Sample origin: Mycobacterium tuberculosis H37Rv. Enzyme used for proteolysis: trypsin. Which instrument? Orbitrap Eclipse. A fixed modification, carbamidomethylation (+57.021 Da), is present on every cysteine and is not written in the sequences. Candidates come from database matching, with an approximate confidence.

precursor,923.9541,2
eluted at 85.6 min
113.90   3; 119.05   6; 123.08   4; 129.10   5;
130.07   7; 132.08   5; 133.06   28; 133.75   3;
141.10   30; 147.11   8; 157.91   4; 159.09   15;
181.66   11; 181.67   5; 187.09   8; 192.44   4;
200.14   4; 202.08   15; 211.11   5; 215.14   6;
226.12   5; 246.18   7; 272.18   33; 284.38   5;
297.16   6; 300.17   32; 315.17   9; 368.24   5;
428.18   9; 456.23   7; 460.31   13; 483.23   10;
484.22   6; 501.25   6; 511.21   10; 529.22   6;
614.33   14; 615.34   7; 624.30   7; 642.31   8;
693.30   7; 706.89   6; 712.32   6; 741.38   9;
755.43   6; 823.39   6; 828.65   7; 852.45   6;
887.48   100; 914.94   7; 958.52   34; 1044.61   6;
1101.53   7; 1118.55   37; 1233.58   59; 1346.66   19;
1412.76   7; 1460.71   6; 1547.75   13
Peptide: LWSNLDCAPSNETLVK
How sure: 99%
PTMs: only the fixed ones
Calculated monoisotopic mass: 1845.8931 Da
Mass error: +0.3 ppm
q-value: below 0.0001
Protein: Probable conserved membrane protein (Rv3587c, O53572)
Residues: 168-183
Interpreted peaks: [(147.11, "y1"), (246.18, "y2"), (460.31, "y4"), (887.48, "y8"), (958.52, "y9"), (1118.55, "y10"), (1233.58, "y11"), (1346.66, "y12"), (1460.71, "y13"), (1547.75, "y14"), (300.17, "b2"), (501.25, "b4"), (614.33, "b5"), (129.10, "y1-H2O"), (1101.53, "y10-NH3"), (483.23, "b4-H2O"), (484.22, "b4-NH3"), (272.18, "a2"), (914.94, "prec-H2O^2"), (202.08, "SN internal"), (215.14, "TL internal"), (297.16, "SNL-H2O internal"), (315.17, "SNL internal"), (428.18, "PSNE internal"), (642.31, "PSNETL internal"), (159.09, "immonium W")]